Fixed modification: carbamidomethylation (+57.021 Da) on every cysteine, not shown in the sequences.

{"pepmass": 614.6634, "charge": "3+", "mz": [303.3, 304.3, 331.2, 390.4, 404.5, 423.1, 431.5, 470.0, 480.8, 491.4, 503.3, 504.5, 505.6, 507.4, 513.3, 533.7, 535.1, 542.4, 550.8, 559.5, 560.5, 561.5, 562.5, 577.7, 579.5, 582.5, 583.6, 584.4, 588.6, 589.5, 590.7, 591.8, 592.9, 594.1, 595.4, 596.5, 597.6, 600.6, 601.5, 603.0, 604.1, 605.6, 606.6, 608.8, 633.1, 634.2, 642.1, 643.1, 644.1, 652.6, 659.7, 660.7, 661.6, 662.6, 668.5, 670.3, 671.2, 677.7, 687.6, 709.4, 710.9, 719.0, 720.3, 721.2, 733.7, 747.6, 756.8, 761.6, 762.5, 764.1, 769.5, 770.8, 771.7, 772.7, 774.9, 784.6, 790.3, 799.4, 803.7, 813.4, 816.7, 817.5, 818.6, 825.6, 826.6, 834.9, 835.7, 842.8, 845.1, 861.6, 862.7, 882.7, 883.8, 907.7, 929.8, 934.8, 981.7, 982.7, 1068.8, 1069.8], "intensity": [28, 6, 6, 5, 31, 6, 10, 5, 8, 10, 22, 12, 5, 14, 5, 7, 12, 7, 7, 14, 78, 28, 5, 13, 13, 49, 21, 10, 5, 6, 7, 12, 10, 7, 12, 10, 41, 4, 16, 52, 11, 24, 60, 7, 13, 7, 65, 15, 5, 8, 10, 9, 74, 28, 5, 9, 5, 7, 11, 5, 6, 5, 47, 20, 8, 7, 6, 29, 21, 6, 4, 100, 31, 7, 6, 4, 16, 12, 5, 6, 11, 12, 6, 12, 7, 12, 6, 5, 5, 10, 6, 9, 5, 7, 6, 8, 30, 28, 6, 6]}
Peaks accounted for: 404.5 is y4, 503.3 is y5, 560.5 is y6, 661.6 is y7, 861.6 is y9, 431.5 is y9^2+, 668.5 is y13^2+, 507.4 is b5, 606.6 is b6, 769.5 is b7, 882.7 is b8, 981.7 is b9, 491.4 is b9^2+, 1068.8 is b10, 535.1 is b10^2+, 591.8 is b11^2+, 642.1 is b12^2+, 720.3 is b14^2+, 799.4 is b16^2+, 542.4 is y6-H2O, 582.5 is b11-H2O^2+, 633.1 is b12-H2O^2+, 303.3 is y3 or b3, 761.6 is b15-H2O^2+ or y15-H2O^2+, 770.8 is y15^2+ or b15^2+, 825.6 is b17-H2O^2+ or y16-H2O^2+, 834.9 is y16^2+ or b17^2+, 561.5 is y6 isotope, 662.6 is y7 isotope, 862.7 is y9 isotope, 883.8 is b8 isotope
Candidate: SSQGFVYLVSLTGVTGAR (99%)
Theoretical neutral mass: 1840.9683 Da
Mass error: +0.0 ppm
Matched intensity: 54%
Cleavages seen: 11 of 17
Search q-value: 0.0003
Precursor neutral mass: 1840.968 Da
Order not fixed by the main ion series: S1-F5, T15-G16, A17-R18

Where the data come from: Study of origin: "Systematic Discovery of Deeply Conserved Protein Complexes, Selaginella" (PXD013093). Organism of origin: Selaginella moellendorffii. Proteolytic enzyme: trypsin. Recorded on Orbitrap Fusion Lumos. MS2 resolution: low (0.5 m/z tolerance).